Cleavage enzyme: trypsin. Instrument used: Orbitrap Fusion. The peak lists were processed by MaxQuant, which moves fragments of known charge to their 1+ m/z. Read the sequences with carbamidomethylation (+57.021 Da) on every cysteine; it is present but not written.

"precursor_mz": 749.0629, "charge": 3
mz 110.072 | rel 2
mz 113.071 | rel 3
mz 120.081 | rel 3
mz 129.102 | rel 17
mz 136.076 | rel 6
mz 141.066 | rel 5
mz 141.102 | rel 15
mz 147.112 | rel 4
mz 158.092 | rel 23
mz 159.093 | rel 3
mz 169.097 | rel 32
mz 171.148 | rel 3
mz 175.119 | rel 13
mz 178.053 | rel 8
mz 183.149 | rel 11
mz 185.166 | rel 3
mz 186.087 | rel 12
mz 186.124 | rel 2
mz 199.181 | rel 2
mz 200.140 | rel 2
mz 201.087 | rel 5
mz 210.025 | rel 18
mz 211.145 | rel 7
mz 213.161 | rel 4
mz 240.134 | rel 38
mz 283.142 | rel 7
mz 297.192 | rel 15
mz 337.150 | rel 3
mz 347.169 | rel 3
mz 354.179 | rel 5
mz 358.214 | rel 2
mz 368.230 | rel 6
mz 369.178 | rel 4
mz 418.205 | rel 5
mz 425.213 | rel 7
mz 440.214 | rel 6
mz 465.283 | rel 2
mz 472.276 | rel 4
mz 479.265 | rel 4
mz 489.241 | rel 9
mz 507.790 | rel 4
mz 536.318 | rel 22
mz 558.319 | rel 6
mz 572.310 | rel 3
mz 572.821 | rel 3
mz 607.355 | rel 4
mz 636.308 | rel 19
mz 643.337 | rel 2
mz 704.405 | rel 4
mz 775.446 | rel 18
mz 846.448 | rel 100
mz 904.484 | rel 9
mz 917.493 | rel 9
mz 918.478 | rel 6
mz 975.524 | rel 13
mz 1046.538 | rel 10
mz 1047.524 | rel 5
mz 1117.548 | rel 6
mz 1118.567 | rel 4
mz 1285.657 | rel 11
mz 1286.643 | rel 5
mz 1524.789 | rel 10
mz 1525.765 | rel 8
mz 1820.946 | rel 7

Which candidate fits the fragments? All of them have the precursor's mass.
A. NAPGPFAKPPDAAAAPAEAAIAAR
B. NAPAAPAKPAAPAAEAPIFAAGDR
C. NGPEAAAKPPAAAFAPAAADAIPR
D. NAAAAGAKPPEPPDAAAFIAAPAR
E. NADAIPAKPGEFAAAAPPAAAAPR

Answer: B
Match counts for b and y ions: 3 for A, 17 for B, 1 for C, 2 for D and 2 for E.

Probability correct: 99%
Matched peaks:
* 120.081 = F immonium
* 141.102 = int. AP-CO
* 158.092 = a(2)
* 169.097 = int. AP
* 175.119 = y(1)
* 183.149 = int. PI-CO
* 186.087 = b(2)
* 200.140 = int. AK
* 201.087 = int. AE
* 211.145 = int. PI
* 240.134 = int. APA
* 283.142 = b(3)
* 297.192 = int. PAK
* 337.150 = b(4)-NH3
* 347.169 = y(3)
* 354.179 = b(4)
* 358.214 = int. PIF
* 368.230 = int. APAK
* 369.178 = int. PAAE
* 418.205 = y(4)
* 425.213 = b(5)
* 440.214 = int. PAAEA
* 465.283 = int. PAKPA
* 479.265 = int. PAAPAA
* 489.241 = y(5)
* 536.318 = int. PAAPAK
* 636.308 = y(6)
* 643.337 = y(13)^2+
* 846.448 = y(8)
* 917.493 = y(9)
* 1046.538 = y(10)
* 1117.548 = y(11)
* 1285.657 = y(13)
* 1524.789 = y(16)
* 1820.946 = y(19)